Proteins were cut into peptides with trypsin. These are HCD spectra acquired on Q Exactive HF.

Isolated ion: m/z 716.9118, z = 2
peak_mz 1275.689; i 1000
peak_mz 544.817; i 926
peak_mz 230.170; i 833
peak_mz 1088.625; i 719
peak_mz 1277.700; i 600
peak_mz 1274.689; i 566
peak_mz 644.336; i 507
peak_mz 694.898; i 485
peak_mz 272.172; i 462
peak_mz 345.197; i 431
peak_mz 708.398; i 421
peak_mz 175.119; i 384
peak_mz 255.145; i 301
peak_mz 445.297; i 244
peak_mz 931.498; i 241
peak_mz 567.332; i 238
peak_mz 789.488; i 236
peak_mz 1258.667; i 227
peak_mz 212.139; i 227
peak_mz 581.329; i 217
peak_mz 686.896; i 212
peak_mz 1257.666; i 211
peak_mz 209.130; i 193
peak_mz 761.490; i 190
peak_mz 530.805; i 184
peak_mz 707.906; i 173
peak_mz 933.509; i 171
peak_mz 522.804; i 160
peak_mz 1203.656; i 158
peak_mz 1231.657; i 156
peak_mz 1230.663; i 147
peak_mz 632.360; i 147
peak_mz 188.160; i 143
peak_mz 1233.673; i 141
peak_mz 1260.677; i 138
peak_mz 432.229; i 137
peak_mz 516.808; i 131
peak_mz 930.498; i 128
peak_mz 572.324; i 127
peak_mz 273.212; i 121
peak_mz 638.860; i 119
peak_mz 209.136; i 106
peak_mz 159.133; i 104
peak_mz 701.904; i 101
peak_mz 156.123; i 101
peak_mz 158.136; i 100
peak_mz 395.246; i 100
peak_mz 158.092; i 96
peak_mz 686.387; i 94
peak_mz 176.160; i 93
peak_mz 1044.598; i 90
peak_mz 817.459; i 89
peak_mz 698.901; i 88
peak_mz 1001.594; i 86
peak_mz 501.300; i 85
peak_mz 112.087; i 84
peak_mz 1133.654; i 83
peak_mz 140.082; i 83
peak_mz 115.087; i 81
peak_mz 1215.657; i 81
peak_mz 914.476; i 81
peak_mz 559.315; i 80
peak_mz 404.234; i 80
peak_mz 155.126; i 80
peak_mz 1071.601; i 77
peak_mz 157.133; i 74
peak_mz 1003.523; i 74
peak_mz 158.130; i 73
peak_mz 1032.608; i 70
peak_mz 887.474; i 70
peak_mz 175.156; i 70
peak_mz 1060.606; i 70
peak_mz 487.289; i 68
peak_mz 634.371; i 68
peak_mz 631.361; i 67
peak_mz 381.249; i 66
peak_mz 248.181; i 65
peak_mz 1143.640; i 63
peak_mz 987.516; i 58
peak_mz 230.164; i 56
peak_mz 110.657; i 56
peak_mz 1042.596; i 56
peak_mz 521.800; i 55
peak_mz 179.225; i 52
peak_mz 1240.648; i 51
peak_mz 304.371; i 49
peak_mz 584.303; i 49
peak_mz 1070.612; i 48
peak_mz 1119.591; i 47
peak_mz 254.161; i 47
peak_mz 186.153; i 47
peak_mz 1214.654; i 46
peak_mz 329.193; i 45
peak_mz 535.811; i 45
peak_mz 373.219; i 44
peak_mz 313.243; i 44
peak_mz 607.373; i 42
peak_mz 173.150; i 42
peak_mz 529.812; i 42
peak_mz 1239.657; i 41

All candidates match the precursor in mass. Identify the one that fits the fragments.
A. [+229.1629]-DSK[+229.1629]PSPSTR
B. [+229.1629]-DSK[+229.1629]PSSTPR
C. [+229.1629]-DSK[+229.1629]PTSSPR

(B)

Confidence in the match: almost certain, 99%
Identified fragments: y8^2 = 544.82; intact tag = 230.17; y8 = 1088.63; y6 = 644.34; y2 = 272.17; b1 = 345.20; p-NH3^2 = 708.40; y1 = 175.12; y2-NH3 = 255.15; b3 = 789.49; b7^2 = 581.33; a3 = 761.49; b6^2 = 530.81; p-H2O^2 = 707.91; b2 = 432.23; b7-H2O^2 = 572.32; y1-NH3 = 158.09; y7 = 1001.59; y7^2 = 501.30; Imm-R-NH3 = 112.09; a2 = 404.23; y8-NH3 = 1071.60; a6 = 1032.61; b6 = 1060.61; b5^2 = 487.29; b7-H2O = 1143.64; b6-H2O = 1042.60; b6-H2O^2 = 521.80; y8-H2O = 1070.61; y2-H2O = 254.16; y8-H2O^2 = 535.81; y3 = 373.22